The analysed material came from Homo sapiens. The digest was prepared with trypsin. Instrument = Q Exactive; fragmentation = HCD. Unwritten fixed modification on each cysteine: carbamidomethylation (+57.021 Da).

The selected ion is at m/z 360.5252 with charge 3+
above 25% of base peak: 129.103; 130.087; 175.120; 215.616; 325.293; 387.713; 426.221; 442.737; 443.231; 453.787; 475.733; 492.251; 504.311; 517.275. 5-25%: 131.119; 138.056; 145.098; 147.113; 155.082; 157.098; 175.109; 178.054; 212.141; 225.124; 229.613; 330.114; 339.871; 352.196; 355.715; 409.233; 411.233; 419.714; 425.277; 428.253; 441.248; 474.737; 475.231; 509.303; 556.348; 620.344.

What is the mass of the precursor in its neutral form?
Mass (neutral) 1078.554 Da, computed as (m/z − 1.00728) × 3.

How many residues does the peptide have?
9 residues in total.

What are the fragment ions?
129.103 = y1-H2O, 130.087 = y1-NH3, 147.113 = y1, 225.124 = b2-NH3, 387.713 = y7-CH4SO^2, 419.714 = y7^2, 428.253 = y4-CH4SO, 474.737 = y8-H2O^2, 475.231 = y4-NH3, 492.251 = y4, 556.348 = y5-CH4SO, 620.344 = y5

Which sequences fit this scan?
1. IQAM[+15.9949]KPM[+15.9949]TK (confidence 0.98)

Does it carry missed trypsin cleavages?
The peptide contains none.

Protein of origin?
ADP-ribosylation factor-like protein 6-interacting protein 4 (ARL6IP4, Q66PJ3), residues 166 to 174.

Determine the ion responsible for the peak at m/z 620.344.
The m/z 620.344 peak is y5, meaning the last 5 residues (KPMTK), charge 1+.